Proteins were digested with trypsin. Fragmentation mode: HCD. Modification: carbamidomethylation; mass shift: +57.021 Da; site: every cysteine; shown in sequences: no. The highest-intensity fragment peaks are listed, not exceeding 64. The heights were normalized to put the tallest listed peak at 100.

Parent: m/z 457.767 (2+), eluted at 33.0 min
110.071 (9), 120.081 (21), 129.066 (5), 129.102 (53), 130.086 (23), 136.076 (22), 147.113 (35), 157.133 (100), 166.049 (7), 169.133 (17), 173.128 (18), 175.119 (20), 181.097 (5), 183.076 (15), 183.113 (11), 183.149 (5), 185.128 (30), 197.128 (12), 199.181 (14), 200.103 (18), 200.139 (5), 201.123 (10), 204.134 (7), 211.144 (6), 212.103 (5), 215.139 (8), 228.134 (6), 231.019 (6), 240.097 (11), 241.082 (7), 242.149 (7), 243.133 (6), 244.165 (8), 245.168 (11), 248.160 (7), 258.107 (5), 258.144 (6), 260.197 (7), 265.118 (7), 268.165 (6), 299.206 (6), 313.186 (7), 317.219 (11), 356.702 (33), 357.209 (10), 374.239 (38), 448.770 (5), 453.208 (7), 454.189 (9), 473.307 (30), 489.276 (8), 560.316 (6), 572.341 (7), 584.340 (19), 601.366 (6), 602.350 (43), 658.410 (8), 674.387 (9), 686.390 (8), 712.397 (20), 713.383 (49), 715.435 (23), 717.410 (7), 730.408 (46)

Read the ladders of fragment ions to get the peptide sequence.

In neutral form, the 2+ precursor at m/z 457.767 has a mass of 913.519 Da.

y series, C-terminal residue first, counted from water plus a proton (19.018):
y1 147.113: +128.095 = K
y2 260.197: +113.084 = L/I
y3 317.219: +57.022 = G
y4 374.239: +57.020 = G
y5 473.307: +99.068 = V
y6 602.350: +129.043 = perhaps E
y7 730.408: +128.058 = Q
Beyond the last y ion, up to the whole peptide (MH+): 184.12 = a mass that would fit A + L/I

b ions in order from the N-terminus, measured from a proton (1.007):
b2 185.128: +184.121 = a mass that would fit A + L/I
b3 313.186: +128.058 = Q

So far the sequence reads [184.121 Da]Q[129.043 Da]VGGLK, with masses in place of the unread parts. Mass does not tell L from I, so L stands for either.

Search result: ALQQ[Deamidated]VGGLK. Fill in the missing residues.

The gap of 184.121 is AL, calculated 184.121.
The gap of 129.043 is Q[Deamidated], calculated 129.043.
Total: 913.523 Da calculated, 913.519 Da from the precursor.

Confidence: fairly confident, 95%
Peaks accounted for: 157.133 [a2] | 129.102 [y1-18] | 713.383 [y7-17] | 730.408 [y7] | 602.350 [y6] | 374.239 [y4] | 147.113 [y1] | 185.128 [b2] | 473.307 [y5] | 130.086 [y1-17] | 317.219 [y3] | 357.209 [y4-17] | 242.149 [int. LQ] | 260.197 [y2] | 313.186 [b3] | 299.206 [y3-18] | 228.134 [int. GGL] | 258.107 [int. QQ[Deamidated]]